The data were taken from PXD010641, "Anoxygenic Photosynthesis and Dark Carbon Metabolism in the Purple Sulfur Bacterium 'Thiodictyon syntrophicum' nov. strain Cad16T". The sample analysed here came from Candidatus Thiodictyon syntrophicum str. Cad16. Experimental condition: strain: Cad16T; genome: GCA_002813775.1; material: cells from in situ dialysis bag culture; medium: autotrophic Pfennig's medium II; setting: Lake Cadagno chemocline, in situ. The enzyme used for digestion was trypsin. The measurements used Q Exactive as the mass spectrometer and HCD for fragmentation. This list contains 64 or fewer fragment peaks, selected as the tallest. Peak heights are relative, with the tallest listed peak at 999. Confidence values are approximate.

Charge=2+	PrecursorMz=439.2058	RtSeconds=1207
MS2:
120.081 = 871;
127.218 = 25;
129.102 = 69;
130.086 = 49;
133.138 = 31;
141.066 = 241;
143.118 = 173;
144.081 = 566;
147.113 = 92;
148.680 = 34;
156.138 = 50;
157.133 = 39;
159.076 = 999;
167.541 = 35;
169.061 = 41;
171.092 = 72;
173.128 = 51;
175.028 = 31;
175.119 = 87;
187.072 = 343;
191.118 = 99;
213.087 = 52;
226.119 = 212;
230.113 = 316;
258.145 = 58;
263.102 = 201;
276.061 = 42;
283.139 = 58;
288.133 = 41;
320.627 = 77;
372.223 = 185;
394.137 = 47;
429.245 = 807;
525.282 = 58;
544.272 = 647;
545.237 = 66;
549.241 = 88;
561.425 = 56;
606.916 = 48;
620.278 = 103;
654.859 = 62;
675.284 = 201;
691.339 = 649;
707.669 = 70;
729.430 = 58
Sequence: DAFDGPQK
Match confidence: 99%
Elemental formula: C38H56N10O14
Monoisotopic mass: 876.3977 Da
Error: -0.8 ppm
Intensity explained: 64%
Bonds covered: 5 of 7
Taxon: Candidatus Thiodictyon
Precursor neutral mass: 876.397 Da
Residues whose order the peaks leave open: D1-A2, P6-Q7
Interpreted peaks:
120.081	Imm-F
129.102	y1-H2O
130.086	y1-NH3
147.113	y1
159.076	a2
169.061	b2-H2O
187.072	b2
226.119	internal PQ
258.145	y2-NH3
263.102	internal FD
283.139	internal GPQ
372.223	y3
429.245	y4
544.272	y5
691.339	y6